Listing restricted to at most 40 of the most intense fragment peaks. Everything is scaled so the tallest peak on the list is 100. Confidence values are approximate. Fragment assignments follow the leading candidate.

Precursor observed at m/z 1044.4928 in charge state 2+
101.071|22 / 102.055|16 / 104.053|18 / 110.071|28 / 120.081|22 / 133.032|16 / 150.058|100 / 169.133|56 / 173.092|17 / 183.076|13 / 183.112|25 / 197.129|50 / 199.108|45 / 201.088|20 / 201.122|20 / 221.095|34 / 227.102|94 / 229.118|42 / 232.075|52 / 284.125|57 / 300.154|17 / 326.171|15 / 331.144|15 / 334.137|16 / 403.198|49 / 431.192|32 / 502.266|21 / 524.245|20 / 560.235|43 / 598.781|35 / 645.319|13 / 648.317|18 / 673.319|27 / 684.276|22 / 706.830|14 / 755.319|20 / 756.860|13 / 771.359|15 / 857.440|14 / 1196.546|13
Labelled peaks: 101.071 [imm. Q] | 102.055 [imm. E] | 104.053 [imm. M] | 110.071 [imm. H] | 120.081 [imm. F] | 150.058 [y1] | 169.133 [a2] | 197.129 [b2] | 221.095 [y2] | 284.125 [internal PEG] | 300.154 [internal VEA] | 326.171 [b3] | 331.144 [internal CQV] | 334.137 [internal EGF] | 431.192 [y4-H2O] | 560.235 [y5-NH3] | 648.317 [b12^2] | 673.319 [internal PEGFEI] | 706.830 [y13-NH3^2] | 771.359 [y14-NH3^2]
Hits:
1. VPEGFEILAHSDICQVEAM (45%)
Observed mass: 2086.971 Da

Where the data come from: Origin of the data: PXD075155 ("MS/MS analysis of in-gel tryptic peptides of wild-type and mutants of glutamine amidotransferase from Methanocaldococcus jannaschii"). Sample organism: Methanocaldococcus jannaschii. The sample: material: purified recombinant glutamine amidotransferase, in-gel tryptic peptides; genotype: D110N substitution. Proteins were cut into peptides with trypsin. The peptides were measured on Q Exactive HF.